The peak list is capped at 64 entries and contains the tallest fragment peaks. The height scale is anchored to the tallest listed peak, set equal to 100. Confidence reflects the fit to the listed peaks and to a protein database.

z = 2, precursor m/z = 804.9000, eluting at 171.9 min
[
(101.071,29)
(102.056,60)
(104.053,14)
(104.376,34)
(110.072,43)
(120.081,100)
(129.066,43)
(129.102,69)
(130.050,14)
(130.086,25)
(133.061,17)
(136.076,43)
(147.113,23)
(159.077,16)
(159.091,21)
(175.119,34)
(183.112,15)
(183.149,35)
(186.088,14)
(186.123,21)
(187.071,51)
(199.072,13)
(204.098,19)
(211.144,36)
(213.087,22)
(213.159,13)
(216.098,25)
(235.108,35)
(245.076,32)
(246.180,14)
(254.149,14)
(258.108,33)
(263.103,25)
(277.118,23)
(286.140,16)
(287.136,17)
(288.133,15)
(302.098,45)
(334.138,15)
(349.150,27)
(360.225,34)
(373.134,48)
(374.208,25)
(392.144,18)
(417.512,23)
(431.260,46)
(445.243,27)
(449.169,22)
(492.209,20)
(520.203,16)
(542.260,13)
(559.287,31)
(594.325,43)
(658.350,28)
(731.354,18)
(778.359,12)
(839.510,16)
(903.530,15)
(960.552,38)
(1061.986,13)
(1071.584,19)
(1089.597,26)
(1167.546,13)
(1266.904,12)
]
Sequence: AGEDFEGVPIYANVK
Est. probability: 99%
Alternatives: none in contention
Theoretical neutral mass: 1607.7831 Da
Share of listed intensity explained: 57%
Annotation:
imm F 120.08
y1-H2O 129.10
imm E 102.06
b4 373.13
y4 431.26
internal GED 302.10
imm Y 136.08
y5 594.33
b2 129.07
y9 960.55
y3 360.23
b3 258.11
internal PIYAN 559.29
a2 101.07
internal YAN 349.15
internal PIYA 445.24
y10 1089.60
internal PIY 374.21
y1-NH3 130.09
y1 147.11
internal GEDF 449.17
a5 492.21
y10-H2O 1071.58
internal EDF 392.14
internal EGV 286.14
b5 520.20
internal FEG 334.14
y8 903.53
internal GVP 254.15
y2 246.18

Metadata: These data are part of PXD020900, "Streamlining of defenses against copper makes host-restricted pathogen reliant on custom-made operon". Sample: Bordetella bronchiseptica. Recorded for this sample: material: cells; medium: Stainer-Scholte medium. The digest was prepared with trypsin. The mass spectrometer was Q Exactive.